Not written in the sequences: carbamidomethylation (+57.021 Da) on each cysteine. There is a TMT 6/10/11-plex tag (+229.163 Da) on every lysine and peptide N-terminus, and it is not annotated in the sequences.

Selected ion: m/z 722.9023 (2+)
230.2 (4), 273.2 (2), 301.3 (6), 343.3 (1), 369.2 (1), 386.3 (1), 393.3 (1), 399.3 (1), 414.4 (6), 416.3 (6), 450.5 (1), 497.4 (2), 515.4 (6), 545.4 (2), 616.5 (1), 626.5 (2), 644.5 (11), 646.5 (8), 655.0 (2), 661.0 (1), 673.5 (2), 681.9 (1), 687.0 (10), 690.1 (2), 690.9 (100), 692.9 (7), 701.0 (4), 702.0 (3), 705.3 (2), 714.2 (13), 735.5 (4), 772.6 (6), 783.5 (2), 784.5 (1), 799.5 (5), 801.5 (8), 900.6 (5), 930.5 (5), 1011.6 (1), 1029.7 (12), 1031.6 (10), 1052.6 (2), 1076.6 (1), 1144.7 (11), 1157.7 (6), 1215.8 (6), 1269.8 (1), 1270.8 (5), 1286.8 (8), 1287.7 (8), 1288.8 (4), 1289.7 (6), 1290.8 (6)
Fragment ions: 273.2 a1, 301.3 b1, 386.3 a2, 414.4 b2, 416.3 y3, 497.4 b3-H2O, 515.4 b3, 545.4 y4, 626.5 b4-H2O, 644.5 b4, 673.5 y5, 714.2 precursor-H2O++, 772.6 b5, 783.5 y6-H2O, 801.5 y6, 900.6 b6, 930.5 y7, 1011.6 b7-H2O, 1029.7 b7, 1031.6 y8, 1144.7 y9, 1157.7 b8, 1270.8 b9
Putative IDs:
#1 ALTEQQEQLR 99%
Chemical formula: C58[13C]4H106N17[15N]O21; Calculated monoisotopic mass: 1443.7884 Da; Share of listed intensity explained: 39%; Backbone bonds with an ion: 9 of 9; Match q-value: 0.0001; Source protein: RAS protein activator like-3 (RASAL3, Q86YV0); Observed mass: 1443.790 Da; Order not fixed by the main ion series: none

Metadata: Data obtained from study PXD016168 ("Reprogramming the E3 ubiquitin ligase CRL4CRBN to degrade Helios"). The sample was prepared from Homo sapiens. Sample conditions: run type: fraction series; strain: Jurkat; material: cells; health: T-cell acute lymphoblastic leukemia cell line; time: 4 hours; tmt channels: vehicle (DMSO) x3, ALV1 1 µM, ALV2 1 µM; fraction: 12. The digest was prepared with trypsin. Spectra were recorded on Orbitrap Fusion Lumos using CID fragmentation. Fragment tolerance: 0.5 m/z.